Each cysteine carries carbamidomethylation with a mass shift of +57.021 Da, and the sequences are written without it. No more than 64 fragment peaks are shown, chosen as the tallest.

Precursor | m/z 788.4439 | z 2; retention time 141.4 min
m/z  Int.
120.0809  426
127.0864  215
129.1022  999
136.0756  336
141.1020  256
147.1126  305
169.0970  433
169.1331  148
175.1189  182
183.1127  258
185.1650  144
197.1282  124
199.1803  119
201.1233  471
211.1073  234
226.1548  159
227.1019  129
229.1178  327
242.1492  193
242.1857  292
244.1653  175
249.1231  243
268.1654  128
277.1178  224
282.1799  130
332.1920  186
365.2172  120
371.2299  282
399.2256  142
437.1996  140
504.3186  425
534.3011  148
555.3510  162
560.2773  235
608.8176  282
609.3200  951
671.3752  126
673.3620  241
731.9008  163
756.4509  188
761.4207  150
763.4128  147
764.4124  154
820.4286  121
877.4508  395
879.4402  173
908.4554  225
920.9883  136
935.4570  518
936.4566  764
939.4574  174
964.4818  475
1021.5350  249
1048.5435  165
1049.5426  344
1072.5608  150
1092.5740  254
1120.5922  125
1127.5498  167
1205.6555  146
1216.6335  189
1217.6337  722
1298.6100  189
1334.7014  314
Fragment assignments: 120.08 [Imm-F], 129.10 [y1-H2O], 147.11 [y1], 242.19 [b2], 371.23 [b3], 399.23 [b7-H2O^2], 504.32 [y4], 555.35 [b5], 731.90 [y12^2], 761.42 [y6], 908.46 [y7], 1021.54 [y8], 1072.56 [b9], 1092.57 [y9], 1205.66 [y10], 1334.70 [y11]
Possible identities:
  LKELALM[Oxidation]EQPFIK - 99%
Modifications: oxidation on M7 | Chemical formula: C73H122N16O20S | Calculated mass: 1574.8742 Da | Mass error: -0.6 ppm | Explained intensity: 28% | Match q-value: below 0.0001

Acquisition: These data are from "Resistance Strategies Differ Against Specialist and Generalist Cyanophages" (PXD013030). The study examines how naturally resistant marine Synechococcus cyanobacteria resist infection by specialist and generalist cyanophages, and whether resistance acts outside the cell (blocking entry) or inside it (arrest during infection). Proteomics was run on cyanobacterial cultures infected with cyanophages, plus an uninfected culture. The sample: organism: Synechococcus; treatment: cyanophage infection. Peptides were generated by digestion with trypsin. Acquisition: HCD on Q Exactive.